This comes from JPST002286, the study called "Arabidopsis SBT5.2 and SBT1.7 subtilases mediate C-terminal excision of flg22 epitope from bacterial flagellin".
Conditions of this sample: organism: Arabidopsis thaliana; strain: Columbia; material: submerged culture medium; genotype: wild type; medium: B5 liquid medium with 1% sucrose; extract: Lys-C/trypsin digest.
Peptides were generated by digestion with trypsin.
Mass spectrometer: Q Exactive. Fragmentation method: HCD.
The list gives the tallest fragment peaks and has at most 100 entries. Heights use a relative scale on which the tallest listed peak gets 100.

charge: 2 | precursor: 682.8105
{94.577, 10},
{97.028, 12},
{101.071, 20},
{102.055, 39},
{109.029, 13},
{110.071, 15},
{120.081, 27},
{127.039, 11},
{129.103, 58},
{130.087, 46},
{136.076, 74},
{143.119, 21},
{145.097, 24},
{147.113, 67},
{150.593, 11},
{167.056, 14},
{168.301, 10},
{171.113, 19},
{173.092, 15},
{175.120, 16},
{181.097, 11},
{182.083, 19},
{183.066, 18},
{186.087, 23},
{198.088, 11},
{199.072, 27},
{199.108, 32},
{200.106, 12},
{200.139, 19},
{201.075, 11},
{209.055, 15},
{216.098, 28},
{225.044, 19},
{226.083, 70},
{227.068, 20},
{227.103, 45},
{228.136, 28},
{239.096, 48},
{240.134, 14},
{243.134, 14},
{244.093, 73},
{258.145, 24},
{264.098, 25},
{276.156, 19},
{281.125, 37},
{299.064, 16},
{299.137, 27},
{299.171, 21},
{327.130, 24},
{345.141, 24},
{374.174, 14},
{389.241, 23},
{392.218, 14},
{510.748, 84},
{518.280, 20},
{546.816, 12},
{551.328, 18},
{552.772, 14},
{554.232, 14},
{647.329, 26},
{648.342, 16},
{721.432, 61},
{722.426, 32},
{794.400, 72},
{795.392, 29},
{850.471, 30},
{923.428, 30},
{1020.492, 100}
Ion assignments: 147.113 = y1 +K; 276.156 = y2 +E; 389.241 = y3 +L; 518.280 = y4 +E; 647.329 = y5 +E; 794.400 = y6 +F; 923.428 = y7 +E; 1020.492 = y8 +P; 510.748 = y8 2+; 244.093 = b2 +EN; 345.141 = b3 +T; 129.103 = y1-H2O; 130.087 = y1-NH3; 258.145 = y2-H2O; 226.083 = b2-H2O; 227.068 = b2-NH3; 327.130 = b3-H2O; 102.055 = a1; 216.098 = a2; 171.113 = internal TP-CO; 181.097 = internal TP-H2O; 199.108 = internal TP; 227.103 = internal PE; 243.134 = internal EL; 374.174 = internal PEF; 120.081 = immonium F
Top hit: ENTPEFEELEK 0.90
Precursor error: -5.8 ppm; Backbone bonds with an ion: 9 of 10; Measured neutral mass: 1363.606 Da